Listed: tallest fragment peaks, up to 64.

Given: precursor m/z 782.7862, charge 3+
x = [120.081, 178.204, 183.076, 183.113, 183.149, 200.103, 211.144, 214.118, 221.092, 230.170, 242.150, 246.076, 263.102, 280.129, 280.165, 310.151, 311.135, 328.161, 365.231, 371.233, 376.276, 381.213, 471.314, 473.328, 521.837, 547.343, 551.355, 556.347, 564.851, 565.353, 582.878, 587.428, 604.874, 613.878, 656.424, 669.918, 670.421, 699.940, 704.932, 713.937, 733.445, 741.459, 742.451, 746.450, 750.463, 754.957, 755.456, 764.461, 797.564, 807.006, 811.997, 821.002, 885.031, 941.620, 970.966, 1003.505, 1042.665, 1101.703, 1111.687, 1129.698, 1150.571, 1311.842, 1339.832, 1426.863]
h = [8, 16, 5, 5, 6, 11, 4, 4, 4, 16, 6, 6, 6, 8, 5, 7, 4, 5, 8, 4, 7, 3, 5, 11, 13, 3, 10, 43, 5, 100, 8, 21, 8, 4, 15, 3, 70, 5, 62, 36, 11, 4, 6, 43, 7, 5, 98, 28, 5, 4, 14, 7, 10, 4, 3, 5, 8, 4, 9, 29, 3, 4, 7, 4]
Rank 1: [TMT6plex]-K[TMT6plex]PIGSTSPISTIQAQVNF [near certain, 99%]
Formula: C100[13C]8H178N24[15N]2O31
Precursor mass error: +0.3 ppm
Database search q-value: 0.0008
From protein: Complement component C8 gamma chain (C8g, Q8VCG4)
Location: 25-42
Observed mass: 2345.337 Da
Termini: one end was not made by the enzyme
Order taken from the database: P2-I3, G4-S5, A14-V16, N17-F18
Fragment assignments: 120.081 = immonium F, 183.149 = int PI-CO, 200.103 = int QA, 211.144 = int PI, 214.118 = int VN, 230.170 = intact tag, 242.150 = int IQ, 263.102 = y2-NH3, 280.129 = y2, 328.161 = int QAQ, 471.314 = b5 2+, 521.837 = b6 2+, 556.347 = b7-H2O 2+, 565.353 = b7 2+, 587.428 = b1, 604.874 = b8-H2O 2+, 613.878 = b8 2+, 670.421 = b9 2+, 704.932 = b10-H2O 2+, 713.937 = b10 2+, 755.456 = b11-H2O 2+, 764.461 = b11 2+, 797.564 = b3, 811.997 = b12-H2O 2+, 821.002 = b12 2+, 885.031 = b13 2+, 941.620 = b5, 1042.665 = b6, 1101.703 = a7, 1111.687 = b7-H2O, 1129.698 = b7, 1311.842 = a9, 1339.832 = b9, 1426.863 = b10

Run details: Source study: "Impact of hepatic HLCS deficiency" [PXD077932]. The material is from Mus musculus. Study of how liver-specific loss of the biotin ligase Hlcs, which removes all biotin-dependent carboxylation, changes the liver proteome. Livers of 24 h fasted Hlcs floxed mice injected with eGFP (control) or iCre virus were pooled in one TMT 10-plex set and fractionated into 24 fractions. Sample conditions: run type: fraction series; material: liver; genotype: Hlcs floxed; time: 24 h fasted; tmt mix: eGFP-injected control and iCre-injected Hlcs liver knockout; fraction: 12. The enzyme used for digestion was trypsin. The measurements used Orbitrap Fusion Lumos as the mass spectrometer and HCD for fragmentation.